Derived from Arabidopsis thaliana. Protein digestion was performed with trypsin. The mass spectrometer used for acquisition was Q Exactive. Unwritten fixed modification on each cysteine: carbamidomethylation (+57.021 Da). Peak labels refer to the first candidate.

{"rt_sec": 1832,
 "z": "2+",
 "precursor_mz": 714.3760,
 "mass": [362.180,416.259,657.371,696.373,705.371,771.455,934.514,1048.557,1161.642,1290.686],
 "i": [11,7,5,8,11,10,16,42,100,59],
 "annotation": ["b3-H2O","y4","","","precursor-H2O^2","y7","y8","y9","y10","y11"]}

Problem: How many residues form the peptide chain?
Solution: 12 amino acid residues.

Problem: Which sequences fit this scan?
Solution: HELNYNQIALGR
Estimated confidence: confident